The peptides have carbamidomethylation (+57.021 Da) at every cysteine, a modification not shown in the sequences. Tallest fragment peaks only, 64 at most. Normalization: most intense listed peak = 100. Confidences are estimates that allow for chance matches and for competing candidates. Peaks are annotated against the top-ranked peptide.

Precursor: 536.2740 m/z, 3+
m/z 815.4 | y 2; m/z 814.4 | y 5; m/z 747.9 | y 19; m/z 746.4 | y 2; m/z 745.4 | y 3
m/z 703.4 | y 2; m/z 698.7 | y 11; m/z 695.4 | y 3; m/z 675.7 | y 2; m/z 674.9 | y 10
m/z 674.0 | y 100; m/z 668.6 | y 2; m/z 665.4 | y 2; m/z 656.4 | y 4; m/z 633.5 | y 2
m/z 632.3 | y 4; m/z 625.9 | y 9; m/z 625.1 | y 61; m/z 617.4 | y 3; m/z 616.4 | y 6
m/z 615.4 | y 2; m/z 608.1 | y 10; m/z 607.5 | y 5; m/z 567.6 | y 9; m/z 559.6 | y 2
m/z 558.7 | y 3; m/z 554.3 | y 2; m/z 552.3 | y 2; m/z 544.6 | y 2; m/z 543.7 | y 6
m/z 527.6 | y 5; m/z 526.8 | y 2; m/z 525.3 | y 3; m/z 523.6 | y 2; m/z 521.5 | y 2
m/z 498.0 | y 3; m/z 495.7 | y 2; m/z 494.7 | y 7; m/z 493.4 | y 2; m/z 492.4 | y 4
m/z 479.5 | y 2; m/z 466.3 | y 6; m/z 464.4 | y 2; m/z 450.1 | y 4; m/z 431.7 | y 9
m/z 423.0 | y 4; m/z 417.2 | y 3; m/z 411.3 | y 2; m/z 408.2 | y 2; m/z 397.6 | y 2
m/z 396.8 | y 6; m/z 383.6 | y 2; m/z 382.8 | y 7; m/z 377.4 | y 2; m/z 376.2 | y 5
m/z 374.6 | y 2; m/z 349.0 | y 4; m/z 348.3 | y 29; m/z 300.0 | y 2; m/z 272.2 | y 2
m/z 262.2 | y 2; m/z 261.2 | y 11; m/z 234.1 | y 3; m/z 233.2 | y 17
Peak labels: y2 +PR at 272.2, y6 at 695.4, y7++ +S(+79.97) at 431.7, y10++ +QQL at 616.4, y11++ +D at 674.0, b2 +LF at 261.2, b3 +D at 376.2, b5 +QQ at 632.3, b6 +L at 745.4, y7-H3PO4++ at 382.8, y10-H3PO4++ at 567.6, y11-H3PO4++ at 625.1, y12-H3PO4++ at 698.7, b7-H3PO4 at 814.4, a2 at 233.2, y6++ or a3 at 348.3, b3 13C at 377.4, b6 13C at 746.4, b7-H3PO4 13C at 815.4
Top hit: LFDQQLS(+79.97)PGLRPR [firm, 99%]
Molecular formula: C68H112N21O22P | Precursor mass error: -1.7 ppm | Bonds covered: 6 of 12 | Source protein: Phosphatidylinositol 3,4,5-trisphosphate 5-phosphatase 1 (Inpp5d, Q9ES52) | Observed mass: 1605.800 Da | Residues whose order the peaks leave open: L1-F2, P8-R11, P12-R13

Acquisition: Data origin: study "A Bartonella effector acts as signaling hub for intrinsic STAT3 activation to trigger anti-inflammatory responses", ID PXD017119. organism=Mus musculus. Conditions of this sample: strain: JAWS II; extract: TiO2 phosphopeptide enrichment. Acquired on LTQ Orbitrap Elite. The fragment scans are low resolution (about ±0.5 m/z).